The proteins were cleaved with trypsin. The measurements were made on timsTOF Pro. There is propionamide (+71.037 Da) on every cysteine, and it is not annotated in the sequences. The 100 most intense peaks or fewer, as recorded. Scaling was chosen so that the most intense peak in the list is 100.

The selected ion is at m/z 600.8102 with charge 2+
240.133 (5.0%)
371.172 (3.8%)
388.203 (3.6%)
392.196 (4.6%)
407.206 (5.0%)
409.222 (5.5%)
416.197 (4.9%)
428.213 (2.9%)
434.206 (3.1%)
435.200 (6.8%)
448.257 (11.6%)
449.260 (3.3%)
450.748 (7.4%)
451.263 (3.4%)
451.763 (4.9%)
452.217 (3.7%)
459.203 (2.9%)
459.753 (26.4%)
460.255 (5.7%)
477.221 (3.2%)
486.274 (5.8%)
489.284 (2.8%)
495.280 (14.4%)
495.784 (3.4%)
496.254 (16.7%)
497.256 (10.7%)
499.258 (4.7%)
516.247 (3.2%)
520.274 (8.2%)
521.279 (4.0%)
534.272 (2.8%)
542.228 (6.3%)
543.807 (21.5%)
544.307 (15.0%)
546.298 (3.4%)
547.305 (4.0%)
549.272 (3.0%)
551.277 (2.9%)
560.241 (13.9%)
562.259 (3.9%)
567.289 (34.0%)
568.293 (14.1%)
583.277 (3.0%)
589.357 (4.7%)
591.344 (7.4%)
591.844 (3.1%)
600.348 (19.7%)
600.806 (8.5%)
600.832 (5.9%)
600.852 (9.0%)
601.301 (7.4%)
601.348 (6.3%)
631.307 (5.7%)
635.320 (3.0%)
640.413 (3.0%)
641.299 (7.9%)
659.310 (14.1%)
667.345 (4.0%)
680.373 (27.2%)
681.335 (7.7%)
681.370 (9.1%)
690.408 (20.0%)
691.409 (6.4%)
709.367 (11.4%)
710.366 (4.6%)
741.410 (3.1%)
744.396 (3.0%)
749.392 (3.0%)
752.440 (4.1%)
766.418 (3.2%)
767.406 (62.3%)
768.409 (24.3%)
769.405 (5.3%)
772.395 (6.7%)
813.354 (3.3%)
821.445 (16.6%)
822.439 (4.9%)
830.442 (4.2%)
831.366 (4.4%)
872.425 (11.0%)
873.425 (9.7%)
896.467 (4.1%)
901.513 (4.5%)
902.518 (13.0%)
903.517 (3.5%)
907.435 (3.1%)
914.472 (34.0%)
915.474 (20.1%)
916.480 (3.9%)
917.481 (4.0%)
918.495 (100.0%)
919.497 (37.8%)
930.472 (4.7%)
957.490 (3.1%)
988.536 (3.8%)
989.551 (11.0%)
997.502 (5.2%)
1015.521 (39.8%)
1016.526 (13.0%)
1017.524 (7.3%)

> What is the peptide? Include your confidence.
#1 GQTFSLASSFR, 99%

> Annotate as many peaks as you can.
y7 = 767.41; y9 = 1015.52; y5 = 567.29; y8 = 914.47; y6 = 680.37; y7 iso1 = 768.41; y8 iso1 = 915.47; y4 = 496.25; y5 iso1 = 568.29; y9 iso1 = 1016.53; y4 iso1 = 497.26; y6 iso1 = 681.37; p++ = 600.81; y9 iso2 = 1017.52; y3 = 409.22; y7 iso2 = 769.41; y9-H2O = 997.50; b4-H2O = 416.20; y9-H2O++ = 499.26; y3-NH3 = 392.20; y8-H2O = 896.47; y8 iso3 = 917.48; y8 iso2 = 916.48; b4 = 434.21; y7-H2O = 749.39; y5-H2O = 549.27

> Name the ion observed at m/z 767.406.
That's y7 at m/z 767.406, in other words the last 7 residues (SLASSFR), charge 1+.